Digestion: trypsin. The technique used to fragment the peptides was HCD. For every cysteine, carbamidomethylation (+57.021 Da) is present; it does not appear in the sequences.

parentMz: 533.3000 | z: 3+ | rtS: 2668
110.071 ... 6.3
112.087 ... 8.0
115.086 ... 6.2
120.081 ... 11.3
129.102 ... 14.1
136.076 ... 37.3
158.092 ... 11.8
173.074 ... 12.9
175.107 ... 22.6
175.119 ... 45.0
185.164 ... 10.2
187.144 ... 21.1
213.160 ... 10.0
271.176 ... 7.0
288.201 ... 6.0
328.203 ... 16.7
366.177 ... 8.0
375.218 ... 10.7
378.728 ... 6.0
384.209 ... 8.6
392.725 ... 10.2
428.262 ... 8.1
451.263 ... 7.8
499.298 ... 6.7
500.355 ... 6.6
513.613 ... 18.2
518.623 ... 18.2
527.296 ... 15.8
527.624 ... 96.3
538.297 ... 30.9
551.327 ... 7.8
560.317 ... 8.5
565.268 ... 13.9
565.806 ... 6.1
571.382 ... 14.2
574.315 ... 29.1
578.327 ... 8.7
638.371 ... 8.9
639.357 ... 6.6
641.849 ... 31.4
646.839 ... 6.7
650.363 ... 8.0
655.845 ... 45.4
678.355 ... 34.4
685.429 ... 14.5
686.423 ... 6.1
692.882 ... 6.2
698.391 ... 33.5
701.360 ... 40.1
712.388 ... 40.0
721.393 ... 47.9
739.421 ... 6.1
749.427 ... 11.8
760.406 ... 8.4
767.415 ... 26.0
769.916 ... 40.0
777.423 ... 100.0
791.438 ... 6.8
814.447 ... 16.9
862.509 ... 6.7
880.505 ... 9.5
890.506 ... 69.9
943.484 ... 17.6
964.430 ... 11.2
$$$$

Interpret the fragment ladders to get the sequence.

The precursor has m/z 533.3000 and charge 3+, which gives a neutral mass of 1596.878 Da.

y series, reading in from the C-terminus, initial value water plus a proton (19.018):
y1 175.119: +156.101 = R
y2 288.201: +113.082 = L/I
y3 451.263: +163.062 = Y
y4 538.297: +87.034 = S
y5 701.360: +163.063 = Y
y6 814.447: +113.087 = L/I
y7 943.484: +129.037 = E
The last y ion falls 654.40 short of MH+, which corresponds to unidentified residues

b ladder (N-terminus first), start = proton (1.007):
b 428.262: +427.255 = unidentified residues
b 499.298: +71.036 = A

b 499.298 plus y 943.484 differs from the neutral mass plus two protons by 156.11 = R

That gives (427.255 Da)ARELYSYLR; these steps do not settle the rest. Mass does not tell L from I, so L stands for either.

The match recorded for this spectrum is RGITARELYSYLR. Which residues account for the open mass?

427.255 Da is RGIT, whose residues add up to 427.254.
Peptide mass: 1596.874 Da (calculated).

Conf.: 99%
Fragment ions:
| m/z | ion |
|---|---|
| 112.087 | imm R-NH3 |
| 136.076 | imm Y |
| 158.092 | y1-NH3 |
| 175.119 | y1 |
| 271.176 | y2-NH3 |
| 288.201 | y2 |
| 328.203 | b6(2+) |
| 384.209 | b7-NH3(2+) |
| 392.725 | b7(2+) |
| 428.262 | b4 |
| 451.263 | y3 |
| 499.298 | b5 |
| 527.296 | p-H2O(3+) |
| 527.624 | p-NH3(3+) |
| 538.297 | y4 |
| 565.806 | b10-NH3(2+) |
| 574.315 | b10(2+) |
| 638.371 | b6-NH3 |
| 646.839 | b11-H2O(2+) |
| 655.845 | b11(2+) |
| 692.882 | y11(2+) |
| 701.360 | y5 |
| 712.388 | b12(2+) |
| 721.393 | y12(2+) |
| 767.415 | b7-NH3 |
| 814.447 | y6 |
| 880.505 | b8-NH3 |
| 943.484 | y7 |